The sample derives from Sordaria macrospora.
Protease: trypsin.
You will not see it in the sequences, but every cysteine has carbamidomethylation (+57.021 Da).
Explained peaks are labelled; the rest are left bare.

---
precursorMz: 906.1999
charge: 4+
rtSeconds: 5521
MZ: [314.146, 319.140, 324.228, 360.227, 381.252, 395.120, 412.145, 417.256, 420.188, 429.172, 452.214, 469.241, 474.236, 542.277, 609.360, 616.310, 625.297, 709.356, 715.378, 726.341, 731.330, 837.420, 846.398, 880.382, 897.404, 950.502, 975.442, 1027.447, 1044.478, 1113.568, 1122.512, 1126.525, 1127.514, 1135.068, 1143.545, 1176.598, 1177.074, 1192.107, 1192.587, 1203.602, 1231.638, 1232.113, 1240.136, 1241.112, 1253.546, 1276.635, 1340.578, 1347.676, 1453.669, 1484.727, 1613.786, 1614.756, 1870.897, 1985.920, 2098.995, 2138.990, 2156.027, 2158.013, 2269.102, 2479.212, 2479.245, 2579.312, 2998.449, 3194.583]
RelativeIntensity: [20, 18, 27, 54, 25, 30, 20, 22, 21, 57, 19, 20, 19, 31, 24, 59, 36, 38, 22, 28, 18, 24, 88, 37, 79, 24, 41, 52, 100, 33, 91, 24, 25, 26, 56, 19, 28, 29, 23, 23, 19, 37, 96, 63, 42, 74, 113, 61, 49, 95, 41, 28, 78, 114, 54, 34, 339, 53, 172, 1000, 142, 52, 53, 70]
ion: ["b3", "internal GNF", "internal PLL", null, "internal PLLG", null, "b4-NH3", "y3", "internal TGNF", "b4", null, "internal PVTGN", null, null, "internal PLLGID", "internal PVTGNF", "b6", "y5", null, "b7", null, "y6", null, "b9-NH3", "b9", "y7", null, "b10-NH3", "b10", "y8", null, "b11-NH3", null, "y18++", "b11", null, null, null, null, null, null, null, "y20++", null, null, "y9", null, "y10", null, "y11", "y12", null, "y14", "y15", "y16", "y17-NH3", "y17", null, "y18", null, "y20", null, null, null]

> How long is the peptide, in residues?
It has 31 residues.

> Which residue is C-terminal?
K, that is, lysine.

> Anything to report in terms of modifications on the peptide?
None to report.

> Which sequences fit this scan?
ANQDPVTGNFVPLLGIDAWEHAYYLQYENRK
Confidence: high
Next best: none found

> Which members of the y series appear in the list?
y3, y5, y6, y7, y8, y9, y10, y11, y12, y14, y15, y16, y17, y18 and y20.